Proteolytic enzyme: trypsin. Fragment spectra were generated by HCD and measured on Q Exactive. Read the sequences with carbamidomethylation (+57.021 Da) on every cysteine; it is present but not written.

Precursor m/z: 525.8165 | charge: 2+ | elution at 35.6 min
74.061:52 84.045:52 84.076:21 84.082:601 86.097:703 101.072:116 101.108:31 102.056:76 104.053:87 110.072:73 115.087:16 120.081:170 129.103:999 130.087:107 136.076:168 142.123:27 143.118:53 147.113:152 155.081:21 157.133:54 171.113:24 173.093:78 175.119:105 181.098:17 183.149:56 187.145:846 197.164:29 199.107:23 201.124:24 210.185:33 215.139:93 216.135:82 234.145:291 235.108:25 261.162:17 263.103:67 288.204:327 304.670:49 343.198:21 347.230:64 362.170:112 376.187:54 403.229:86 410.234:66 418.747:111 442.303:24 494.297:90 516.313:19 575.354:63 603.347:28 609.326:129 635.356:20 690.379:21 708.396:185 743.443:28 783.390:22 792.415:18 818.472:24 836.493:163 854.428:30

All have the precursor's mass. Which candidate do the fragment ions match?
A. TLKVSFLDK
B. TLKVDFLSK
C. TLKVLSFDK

B (TLKVDFLSK). b and y ions matched: 7 for A, 10 for B and 7 for C.

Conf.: 90%
Labelled peaks:
- 74.061: a1
- 84.082: immonium K-NH3
- 86.097: immonium L/I
- 101.108: immonium K
- 120.081: immonium F
- 129.103: y1-H2O
- 130.087: y1-NH3
- 147.113: y1
- 187.145: a2
- 201.124: int(LS)
- 215.139: b2
- 216.135: y2-H2O
- 234.145: y2
- 235.108: int(DF-CO)
- 261.162: int(FL)
- 263.103: int(DF)
- 343.198: int(KVD)
- 347.230: y3
- 362.170: int(VDF)
- 376.187: int(DFL)
- 410.234: y7-NH3^2+
- 418.747: y7^2+
- 442.303: b4
- 494.297: y4
- 609.326: y5
- 690.379: y6-H2O
- 708.396: y6
- 818.472: y7-H2O
- 836.493: y7